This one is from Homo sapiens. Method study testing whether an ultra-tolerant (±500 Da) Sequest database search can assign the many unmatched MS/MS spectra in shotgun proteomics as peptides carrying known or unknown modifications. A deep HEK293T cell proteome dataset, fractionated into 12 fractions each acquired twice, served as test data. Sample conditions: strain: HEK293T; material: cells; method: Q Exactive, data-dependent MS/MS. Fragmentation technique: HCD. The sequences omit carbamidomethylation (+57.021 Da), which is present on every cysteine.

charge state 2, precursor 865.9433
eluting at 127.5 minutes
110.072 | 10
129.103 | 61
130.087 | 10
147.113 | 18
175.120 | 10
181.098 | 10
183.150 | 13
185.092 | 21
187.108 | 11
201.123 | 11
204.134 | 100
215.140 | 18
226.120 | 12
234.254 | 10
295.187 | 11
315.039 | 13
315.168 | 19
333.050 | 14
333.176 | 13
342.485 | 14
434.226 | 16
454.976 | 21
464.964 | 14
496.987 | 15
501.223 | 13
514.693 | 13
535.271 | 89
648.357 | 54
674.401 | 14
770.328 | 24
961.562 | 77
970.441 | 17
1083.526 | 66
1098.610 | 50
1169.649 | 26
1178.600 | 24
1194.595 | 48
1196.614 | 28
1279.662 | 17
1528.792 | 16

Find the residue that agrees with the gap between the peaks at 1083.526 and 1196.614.
Gap 113.088: leucine or isoleucine (L/I), residue mass 113.084.

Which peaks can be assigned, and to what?
147.113 y1 +K; 204.134 y2 +G; 333.176 y3 +E; 434.226 y4 +T; 535.271 y5 +T; 648.357 y6 +I; 961.562 y9 +SLL; 1098.610 y10 +H; 1169.649 y11 +A; 187.108 b2 +VS; 770.328 b8; 970.441 b10 +SL; 1083.526 b11 +L; 1196.614 b12 +I; 129.103 y1-H2O; 130.087 y1-NH3; 315.168 y3-H2O; 226.120 b3-H2O; 1178.600 b12-H2O; 1279.662 b13-H2O; 201.123 int(SL); 215.140 int(IT); 110.072 imm(H)

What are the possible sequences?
{"VSGSCAAHSLLITTEGK": "firm, 99%"}